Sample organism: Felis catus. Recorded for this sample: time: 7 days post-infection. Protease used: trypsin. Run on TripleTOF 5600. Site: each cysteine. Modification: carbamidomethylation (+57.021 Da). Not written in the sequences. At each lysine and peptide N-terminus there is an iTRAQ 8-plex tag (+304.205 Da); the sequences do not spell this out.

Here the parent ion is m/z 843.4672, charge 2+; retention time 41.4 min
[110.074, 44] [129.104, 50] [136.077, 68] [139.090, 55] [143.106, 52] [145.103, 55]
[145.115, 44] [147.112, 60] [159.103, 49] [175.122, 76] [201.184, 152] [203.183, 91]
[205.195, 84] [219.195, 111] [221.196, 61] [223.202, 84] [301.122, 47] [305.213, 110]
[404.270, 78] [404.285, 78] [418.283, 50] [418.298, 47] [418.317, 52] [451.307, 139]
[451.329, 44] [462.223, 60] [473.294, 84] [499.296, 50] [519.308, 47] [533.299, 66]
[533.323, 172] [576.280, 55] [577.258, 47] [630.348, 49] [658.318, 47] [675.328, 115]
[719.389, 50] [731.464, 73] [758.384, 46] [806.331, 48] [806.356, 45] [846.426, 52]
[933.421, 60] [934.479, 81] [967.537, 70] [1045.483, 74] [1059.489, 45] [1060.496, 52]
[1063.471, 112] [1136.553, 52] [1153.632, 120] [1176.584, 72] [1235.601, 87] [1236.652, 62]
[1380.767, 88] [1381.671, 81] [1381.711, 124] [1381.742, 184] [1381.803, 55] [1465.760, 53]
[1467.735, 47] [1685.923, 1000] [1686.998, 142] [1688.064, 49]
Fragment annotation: 451.307 = y1, 967.537 = y6, 1153.632 = y7, 418.298 = b1, 533.323 = b2, 719.389 = b3, 1136.553 = b7, 305.213 = tag ion
What it could be: {"LDWWGSSVK": 0.90}
PTMs: only the fixed ones | Chemical formula: C65[13C]14H120N18[15N]2O20 | Monoisotopic mass: 1684.9398 Da | Share of listed intensity explained: 14% | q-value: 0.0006 | From protein: Chymotrypsin like elastase 3B (LOC101094275, A0ABI8AKY1) | Location: 191-199 | Observed mass: 1684.920 Da